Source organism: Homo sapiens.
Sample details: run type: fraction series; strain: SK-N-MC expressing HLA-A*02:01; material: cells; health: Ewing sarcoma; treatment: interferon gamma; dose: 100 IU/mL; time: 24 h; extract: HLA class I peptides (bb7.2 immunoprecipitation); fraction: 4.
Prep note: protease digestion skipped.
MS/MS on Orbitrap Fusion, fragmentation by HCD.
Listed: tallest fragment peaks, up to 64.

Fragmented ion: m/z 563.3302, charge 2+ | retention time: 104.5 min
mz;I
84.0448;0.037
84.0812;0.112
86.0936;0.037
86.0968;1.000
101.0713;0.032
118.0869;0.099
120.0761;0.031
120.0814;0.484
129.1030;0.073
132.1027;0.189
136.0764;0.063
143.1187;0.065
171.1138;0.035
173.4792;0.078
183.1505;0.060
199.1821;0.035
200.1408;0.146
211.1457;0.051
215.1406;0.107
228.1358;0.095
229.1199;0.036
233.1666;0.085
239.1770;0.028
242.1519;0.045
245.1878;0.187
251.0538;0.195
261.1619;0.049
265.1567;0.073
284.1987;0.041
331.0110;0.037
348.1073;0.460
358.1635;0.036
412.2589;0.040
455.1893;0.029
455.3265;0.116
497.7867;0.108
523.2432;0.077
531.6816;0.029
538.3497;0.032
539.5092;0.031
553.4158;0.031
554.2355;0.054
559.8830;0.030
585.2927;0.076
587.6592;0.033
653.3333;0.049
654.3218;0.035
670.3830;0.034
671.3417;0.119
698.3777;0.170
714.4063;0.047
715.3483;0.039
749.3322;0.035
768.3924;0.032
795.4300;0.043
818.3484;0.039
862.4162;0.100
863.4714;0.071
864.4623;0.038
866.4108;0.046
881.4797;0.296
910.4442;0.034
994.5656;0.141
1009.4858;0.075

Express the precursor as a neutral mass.
1124.646 Da [(m/z − 1.00728) × 2].

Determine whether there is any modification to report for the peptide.
Negative.

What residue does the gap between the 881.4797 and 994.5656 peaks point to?
The residue mass of leucine or isoleucine (L/I) is 113.0841, which matches the gap of 113.0859.

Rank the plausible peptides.
  GLLQDGSPILL (prob. 99%)

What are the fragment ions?
86.0968  imm(L/I)
881.4797  b9
132.1027  y1
245.1878  y2
994.5656  b10
671.3417  b7
455.3265  y4
863.4714  b9-H2O
143.1187  a2
183.1505  int. PI-CO
211.1457  int. PI
653.3333  b7-H2O
714.4063  y7
242.1519  int. LQ
284.1987  b3
412.2589  b4
84.0448  imm(Q-NH3)
171.1138  b2
768.3924  b8
101.0713  imm(Q)
Probable second peptide in the scan: FLPDNGAFFV [z=2] - y1 118.0869, b2 261.1619, y2 265.1567, b7 715.3483, b8 862.4162, y8 866.4108, b9 1009.4858